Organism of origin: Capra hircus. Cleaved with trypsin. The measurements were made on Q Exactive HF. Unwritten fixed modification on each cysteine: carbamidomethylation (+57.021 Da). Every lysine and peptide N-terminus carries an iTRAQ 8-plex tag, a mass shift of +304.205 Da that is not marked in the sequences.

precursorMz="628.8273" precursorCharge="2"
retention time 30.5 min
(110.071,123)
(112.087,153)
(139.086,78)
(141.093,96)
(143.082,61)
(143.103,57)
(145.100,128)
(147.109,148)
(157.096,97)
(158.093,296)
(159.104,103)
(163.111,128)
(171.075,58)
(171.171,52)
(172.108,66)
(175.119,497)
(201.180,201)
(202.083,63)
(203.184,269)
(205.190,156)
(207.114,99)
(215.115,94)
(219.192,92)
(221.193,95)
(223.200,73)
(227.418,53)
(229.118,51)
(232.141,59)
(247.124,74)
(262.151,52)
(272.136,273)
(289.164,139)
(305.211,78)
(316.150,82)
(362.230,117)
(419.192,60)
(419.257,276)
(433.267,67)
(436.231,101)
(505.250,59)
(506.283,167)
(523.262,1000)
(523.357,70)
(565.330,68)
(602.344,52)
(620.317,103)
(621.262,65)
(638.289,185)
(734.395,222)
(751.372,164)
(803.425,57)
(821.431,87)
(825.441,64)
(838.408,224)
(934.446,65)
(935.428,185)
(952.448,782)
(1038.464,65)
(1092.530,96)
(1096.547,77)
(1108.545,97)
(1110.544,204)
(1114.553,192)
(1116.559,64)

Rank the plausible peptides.
NSLDSFGGR
Probability correct: 99%

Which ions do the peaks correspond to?
112.087,Imm-R-NH3
158.093,y1-NH3
175.119,y1
215.115,y2-NH3
229.118,int. LD
232.141,y2
272.136,y3-NH3
289.164,y3
305.211,intact tag
316.150,int. SLD
419.257,b1
436.231,y4
505.250,y5-H2O
506.283,b2
523.262,y5
602.344,b3-NH3
620.317,p-NH3²⁺
621.262,y6-NH3
638.289,y6
734.395,b4
751.372,y7
803.425,b5-H2O
821.431,b5
838.408,y8